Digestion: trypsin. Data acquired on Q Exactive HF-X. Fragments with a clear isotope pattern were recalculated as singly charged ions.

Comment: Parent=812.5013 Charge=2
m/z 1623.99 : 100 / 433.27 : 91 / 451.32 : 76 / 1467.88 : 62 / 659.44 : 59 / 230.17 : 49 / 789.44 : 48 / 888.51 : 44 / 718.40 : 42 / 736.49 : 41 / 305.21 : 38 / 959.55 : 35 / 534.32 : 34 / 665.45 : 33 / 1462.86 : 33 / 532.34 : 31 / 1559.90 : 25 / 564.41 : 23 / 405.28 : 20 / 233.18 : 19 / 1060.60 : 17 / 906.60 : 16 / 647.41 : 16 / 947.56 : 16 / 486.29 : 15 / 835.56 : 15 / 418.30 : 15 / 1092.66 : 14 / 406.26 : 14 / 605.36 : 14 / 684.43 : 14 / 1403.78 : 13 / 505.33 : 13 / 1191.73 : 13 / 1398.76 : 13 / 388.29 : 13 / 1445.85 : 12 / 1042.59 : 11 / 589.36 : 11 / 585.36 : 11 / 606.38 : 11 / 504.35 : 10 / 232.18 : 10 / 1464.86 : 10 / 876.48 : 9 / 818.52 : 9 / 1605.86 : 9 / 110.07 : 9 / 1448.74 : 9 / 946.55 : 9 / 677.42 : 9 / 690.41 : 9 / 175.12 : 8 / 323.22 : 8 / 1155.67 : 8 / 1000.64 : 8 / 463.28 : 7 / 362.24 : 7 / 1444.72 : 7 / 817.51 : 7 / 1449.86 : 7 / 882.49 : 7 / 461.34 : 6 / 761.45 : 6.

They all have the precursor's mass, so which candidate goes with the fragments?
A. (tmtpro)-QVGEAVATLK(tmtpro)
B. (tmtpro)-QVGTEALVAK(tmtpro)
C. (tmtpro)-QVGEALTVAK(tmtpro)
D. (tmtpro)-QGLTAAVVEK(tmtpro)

A: (tmtpro)-QVGEAVATLK(tmtpro).

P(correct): 99%
Assignments: [(305.21, "tag ion"), (405.28, "a(1)+"), (433.27, "b(1)+"), (451.32, "y(1)+"), (504.35, "a(2)+"), (532.34, "b(2)+"), (564.41, "y(2)+"), (589.36, "b(3)+"), (665.45, "y(3)+"), (690.41, "a(4)+"), (718.40, "b(4)+"), (736.49, "y(4)+"), (761.45, "a(5)+"), (789.44, "b(5)+"), (835.56, "y(5)+"), (888.51, "b(6)+"), (906.60, "y(6)+"), (959.55, "b(7)+"), (1042.59, "b(8)-H2O+"), (1060.60, "b(8)+"), (1092.66, "y(8)+"), (1155.67, "b(9)-H2O+"), (1191.73, "y(9)+"), (1623.99, "prec+")]